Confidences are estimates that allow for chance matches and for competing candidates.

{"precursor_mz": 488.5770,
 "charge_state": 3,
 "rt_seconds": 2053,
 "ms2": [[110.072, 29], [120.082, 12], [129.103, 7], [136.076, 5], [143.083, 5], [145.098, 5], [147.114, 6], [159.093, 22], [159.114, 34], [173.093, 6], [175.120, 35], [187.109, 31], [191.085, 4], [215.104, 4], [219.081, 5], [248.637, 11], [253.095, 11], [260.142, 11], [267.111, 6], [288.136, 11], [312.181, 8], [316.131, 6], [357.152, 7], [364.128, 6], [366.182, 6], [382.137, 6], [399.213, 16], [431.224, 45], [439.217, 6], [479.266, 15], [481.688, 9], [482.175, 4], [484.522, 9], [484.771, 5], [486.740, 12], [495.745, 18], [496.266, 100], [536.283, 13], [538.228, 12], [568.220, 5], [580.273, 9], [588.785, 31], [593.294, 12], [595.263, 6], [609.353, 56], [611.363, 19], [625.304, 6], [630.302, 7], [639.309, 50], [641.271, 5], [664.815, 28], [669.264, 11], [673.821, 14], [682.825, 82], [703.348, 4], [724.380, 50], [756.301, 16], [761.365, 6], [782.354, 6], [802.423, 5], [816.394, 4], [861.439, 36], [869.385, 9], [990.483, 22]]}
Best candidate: VSTWEHDLPSHR
Estimated confidence: 99%
Mods: none; Chemical formula: C64H94N20O20; Precursor mass error: +9.4 ppm; Share of listed intensity explained: 74%; Taxon: Homo sapiens; Measured neutral mass: 1462.709 Da; Order not fixed by the main ion series: none
Annotated peaks: y4+ (496.266) | y11++ (682.825) | y5+ (609.353) | y10++ (639.309) | y6+ (724.380) | y7++ (431.224) | y7+ (861.439) | y1+ (175.120) | a2+ (159.114) | y9++ (588.785) | b2+ (187.109) | imm. H (110.072) | imm. W (159.093) | y8+ (990.483) | y8++ (495.745) | y3+ (399.213) | y11-H2O++ (673.821) | y8-H2O++ (486.740) | y4++ (248.637) | int. HD (253.095) | int. TW-CO (260.142) | int. TW (288.136) | y9-NH3++ (580.273) | y2+ (312.181) | y10-H2O++ (630.302) | int. EHD (382.137) | int. HDL (366.182) | int. EHD-H2O (364.128) | int. EH (267.111) | int. WE (316.131) | int. WEHD (568.220)

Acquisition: Sample organism: Homo sapiens. For these spectra the fragmentation method was HCD.